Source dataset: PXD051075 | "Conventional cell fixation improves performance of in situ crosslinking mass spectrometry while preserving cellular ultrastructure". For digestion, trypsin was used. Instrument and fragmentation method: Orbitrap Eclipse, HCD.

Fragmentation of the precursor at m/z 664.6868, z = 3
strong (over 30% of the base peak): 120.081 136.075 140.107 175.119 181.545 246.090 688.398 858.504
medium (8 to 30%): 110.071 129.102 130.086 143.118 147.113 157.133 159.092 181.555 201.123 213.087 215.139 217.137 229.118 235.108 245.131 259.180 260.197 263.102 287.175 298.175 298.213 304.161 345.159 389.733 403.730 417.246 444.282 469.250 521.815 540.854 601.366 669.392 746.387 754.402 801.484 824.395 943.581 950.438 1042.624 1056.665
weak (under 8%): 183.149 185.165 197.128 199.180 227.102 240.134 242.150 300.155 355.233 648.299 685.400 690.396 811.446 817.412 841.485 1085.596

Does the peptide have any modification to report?
Yes, the peptide carries propionylation on K9 and propionylation on K13.

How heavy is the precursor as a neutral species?
1991.039 Da, i.e. (m/z − 1.00728) × 3.

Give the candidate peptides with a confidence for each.
1. MNVFDTELK[+56.0262]GLSK[+56.0262]IER | 90%

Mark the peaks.
858.504 y7 | 120.081 F immonium | 688.398 y5 | 246.090 b2 | 175.119 y1 | 801.484 y6 | 1042.624 y8 | 345.159 b3 | 601.366 y4 | 304.161 y2 | 417.246 y3 | 521.815 y8++ | 355.233 internal LK[+56.0262]G | 841.485 y7-NH3